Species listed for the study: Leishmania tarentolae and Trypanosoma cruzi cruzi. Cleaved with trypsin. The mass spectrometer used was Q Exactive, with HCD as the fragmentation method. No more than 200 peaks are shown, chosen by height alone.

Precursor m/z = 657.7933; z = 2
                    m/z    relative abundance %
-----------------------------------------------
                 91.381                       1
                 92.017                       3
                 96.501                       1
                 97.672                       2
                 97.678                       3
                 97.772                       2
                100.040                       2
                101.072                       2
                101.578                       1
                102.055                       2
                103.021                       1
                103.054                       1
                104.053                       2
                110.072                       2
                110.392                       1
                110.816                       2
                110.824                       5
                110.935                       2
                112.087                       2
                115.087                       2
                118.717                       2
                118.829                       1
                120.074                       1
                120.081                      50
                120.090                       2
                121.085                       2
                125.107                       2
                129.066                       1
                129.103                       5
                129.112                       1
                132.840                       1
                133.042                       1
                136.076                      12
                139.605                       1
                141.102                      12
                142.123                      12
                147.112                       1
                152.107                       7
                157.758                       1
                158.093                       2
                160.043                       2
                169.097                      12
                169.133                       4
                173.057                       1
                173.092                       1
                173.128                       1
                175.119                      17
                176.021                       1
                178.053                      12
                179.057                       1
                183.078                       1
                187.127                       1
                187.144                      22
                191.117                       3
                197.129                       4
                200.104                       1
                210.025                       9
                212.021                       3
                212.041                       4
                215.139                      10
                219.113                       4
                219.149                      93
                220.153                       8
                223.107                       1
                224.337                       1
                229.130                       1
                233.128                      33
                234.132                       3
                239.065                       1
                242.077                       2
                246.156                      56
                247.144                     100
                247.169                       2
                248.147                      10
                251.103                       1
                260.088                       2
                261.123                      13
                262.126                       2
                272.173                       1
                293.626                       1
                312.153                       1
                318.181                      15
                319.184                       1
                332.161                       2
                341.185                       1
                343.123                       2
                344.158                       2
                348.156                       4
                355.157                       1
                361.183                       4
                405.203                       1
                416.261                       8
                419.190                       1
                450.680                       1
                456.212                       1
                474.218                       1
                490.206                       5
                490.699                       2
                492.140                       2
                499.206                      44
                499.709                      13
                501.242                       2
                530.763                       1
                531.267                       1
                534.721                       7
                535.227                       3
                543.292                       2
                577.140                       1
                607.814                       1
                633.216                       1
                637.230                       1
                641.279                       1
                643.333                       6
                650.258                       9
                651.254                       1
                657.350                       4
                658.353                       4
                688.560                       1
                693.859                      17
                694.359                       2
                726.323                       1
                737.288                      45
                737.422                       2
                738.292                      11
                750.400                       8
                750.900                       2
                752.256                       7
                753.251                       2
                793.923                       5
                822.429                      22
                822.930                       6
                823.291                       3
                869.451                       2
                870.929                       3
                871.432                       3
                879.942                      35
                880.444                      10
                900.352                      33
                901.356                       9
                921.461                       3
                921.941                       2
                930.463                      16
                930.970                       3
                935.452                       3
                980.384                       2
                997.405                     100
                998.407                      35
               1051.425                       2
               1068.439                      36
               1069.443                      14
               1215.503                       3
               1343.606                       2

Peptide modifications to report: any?
Yes. Present: carbamidomethylation on C7.

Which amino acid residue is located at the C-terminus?
Residue: arginine (R).

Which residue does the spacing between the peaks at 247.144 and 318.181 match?
The two peaks differ by 71.037; this matches alanine (A), residue mass 71.037.

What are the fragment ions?
| m/z | ion |
|---|---|
| 175.12 | y1 |
| 246.16 | y2 |
| 361.18 | y3 |
| 650.26 | y5 |
| 737.29 | y6 |
| 900.35 | y7 |
| 450.68 | y7^2+ |
| 997.41 | y8 |
| 499.21 | y8^2+ |
| 1068.44 | y9 |
| 534.72 | y9^2+ |
| 1215.50 | y10 |
| 247.14 | b2 |
| 318.18 | b3 |
| 158.09 | y1-17 |
| 344.16 | y3-17 |
| 980.38 | y8-17 |
| 490.21 | y8-18^2+ |
| 1051.43 | b9-18 |
| 219.15 | a2 |
| 141.10 | internal AP-28 |
| 169.10 | internal AP |
| 191.12 | internal FA-28 |
| 219.11 | internal FA |
| 223.11 | internal YS-28 |
| 233.13 | internal PY-28 |
| 251.10 | internal YS |
| 261.12 | internal PY |
| 332.16 | internal APY |
| 348.16 | internal PYS |
| 419.19 | internal APYS |
| 492.14 | internal SC(+57.02)ED |
| 637.23 | internal PYSC(+57.02)E |
| 752.26 | internal PYSC(+57.02)ED |
| 102.06 | Imm-E |
| 112.09 | Imm-R-17 |
| 120.08 | Imm-F |
| 133.04 | Imm-C(cam) |
| 136.08 | Imm-Y |
| 121.09 | Imm-F iso1 |
| 220.15 | a2 iso1 |
| 234.13 | internal PY-28 iso1 |
| 248.15 | b2 iso1 |
| 262.13 | internal PY iso1 |
| 319.18 | b3 iso1 |
| 499.71 | y8^2+ iso1 |
| 535.23 | y9^2+ iso1 |
| 738.29 | y6 iso1 |
| 901.36 | y7 iso1 |
| 998.41 | y8 iso1 |
| 1069.44 | y9 iso1 |

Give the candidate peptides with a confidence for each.
VFAPYSC(+57.02)EDAR
Posterior probability: 0.99
Close rivals: -